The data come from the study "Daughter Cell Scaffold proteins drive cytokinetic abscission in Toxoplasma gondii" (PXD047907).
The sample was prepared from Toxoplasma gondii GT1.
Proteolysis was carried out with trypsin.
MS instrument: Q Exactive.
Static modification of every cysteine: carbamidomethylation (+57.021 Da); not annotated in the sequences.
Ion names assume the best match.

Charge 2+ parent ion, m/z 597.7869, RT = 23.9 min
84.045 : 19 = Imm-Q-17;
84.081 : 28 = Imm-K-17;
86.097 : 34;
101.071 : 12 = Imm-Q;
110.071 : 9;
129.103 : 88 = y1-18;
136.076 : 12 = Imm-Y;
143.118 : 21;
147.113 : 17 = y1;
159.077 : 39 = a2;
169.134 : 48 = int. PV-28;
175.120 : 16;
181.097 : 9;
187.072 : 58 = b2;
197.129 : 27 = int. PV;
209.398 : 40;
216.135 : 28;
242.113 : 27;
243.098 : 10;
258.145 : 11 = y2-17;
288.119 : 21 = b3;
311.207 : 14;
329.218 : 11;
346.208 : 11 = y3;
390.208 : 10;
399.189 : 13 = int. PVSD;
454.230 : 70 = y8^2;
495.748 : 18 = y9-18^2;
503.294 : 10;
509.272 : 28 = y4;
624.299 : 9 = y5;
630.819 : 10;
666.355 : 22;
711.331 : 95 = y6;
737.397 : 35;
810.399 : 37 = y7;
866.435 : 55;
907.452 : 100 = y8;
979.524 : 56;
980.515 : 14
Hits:
  DATPVSDYAQK (confidence 0.99)
Precursor error: +2.4 ppm; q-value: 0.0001; Species: Toxoplasma gondii; Order taken from the database: D1-A2, A9-Q10